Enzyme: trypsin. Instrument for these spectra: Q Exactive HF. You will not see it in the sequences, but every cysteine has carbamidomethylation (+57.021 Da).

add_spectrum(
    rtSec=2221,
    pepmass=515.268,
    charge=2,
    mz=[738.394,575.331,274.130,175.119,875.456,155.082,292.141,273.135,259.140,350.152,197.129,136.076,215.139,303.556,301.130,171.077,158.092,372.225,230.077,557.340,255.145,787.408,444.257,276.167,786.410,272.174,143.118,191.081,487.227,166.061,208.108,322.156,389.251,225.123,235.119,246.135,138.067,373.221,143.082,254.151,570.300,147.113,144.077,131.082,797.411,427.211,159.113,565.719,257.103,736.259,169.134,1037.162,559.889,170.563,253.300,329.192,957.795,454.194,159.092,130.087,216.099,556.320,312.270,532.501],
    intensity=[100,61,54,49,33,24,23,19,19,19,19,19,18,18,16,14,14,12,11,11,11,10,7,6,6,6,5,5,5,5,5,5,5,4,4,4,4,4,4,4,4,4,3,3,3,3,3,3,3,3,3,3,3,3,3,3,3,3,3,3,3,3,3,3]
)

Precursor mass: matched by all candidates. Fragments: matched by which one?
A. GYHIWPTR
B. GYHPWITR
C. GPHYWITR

C
Ion matches (b and y): 3 for A, 4 for B and 8 for C.

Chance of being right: 99%
Matched peaks: {"136.076": "Imm-Y", "155.082": "b2", "158.092": "y1-NH3", "159.092": "Imm-W", "175.119": "y1", "197.129": "int. IT-H2O", "215.139": "int. IT", "235.119": "int. PH", "259.140": "y2-NH3", "273.135": "int. HY-CO", "274.130": "b3-H2O", "276.167": "y2", "292.141": "b3", "301.130": "int. HY", "322.156": "int. YW-CO", "350.152": "int. YW", "372.225": "y3-NH3", "389.251": "y3", "575.331": "y4", "738.394": "y5", "875.456": "y6"}